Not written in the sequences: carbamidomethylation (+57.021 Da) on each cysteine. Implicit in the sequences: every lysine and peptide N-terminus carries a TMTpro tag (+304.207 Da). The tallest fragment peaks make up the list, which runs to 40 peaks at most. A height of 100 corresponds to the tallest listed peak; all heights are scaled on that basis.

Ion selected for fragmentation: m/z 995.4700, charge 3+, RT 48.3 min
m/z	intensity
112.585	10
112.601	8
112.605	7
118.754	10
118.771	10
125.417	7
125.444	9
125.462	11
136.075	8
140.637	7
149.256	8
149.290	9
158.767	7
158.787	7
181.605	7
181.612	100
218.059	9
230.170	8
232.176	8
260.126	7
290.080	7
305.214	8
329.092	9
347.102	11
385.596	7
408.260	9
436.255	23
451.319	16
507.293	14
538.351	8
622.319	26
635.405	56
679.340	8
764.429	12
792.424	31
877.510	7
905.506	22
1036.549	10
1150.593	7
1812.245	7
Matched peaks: y1 +K = 451.319; y2 +S = 538.351; y3 +P = 635.405; b1 +M = 436.255; b2 +A = 507.293; b3 +N(deam) = 622.319; b4 +G = 679.340; b5 +L = 792.424; b6 +I = 905.506; b7 +M = 1036.549; b8 +N = 1150.593; a1 = 408.260; a5 = 764.429; a6 = 877.510; internal CG = 218.059; internal CE = 290.080; internal CGE-H2O = 329.092; internal CGE = 347.102; immonium Y = 136.075; tag ion = 305.214
Match: MAN(deam)GLIMNCCEQCGEYLPSK (confidence 99%)
Molecular formula: C112[13C]14H204N28[15N]4O40S5 | Calculated mass: 2983.3867 Da | Precursor mass error: +0.5 ppm | Species: Homo sapiens | Measured neutral mass: 2983.388 Da

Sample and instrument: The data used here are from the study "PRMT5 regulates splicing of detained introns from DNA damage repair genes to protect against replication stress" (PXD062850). Sample species: Homo sapiens. Sample conditions: material: Merkel cell carcinoma cells. Proteins were subjected to digestion with trypsin. Spectra from Orbitrap Eclipse, fragmentation method HCD.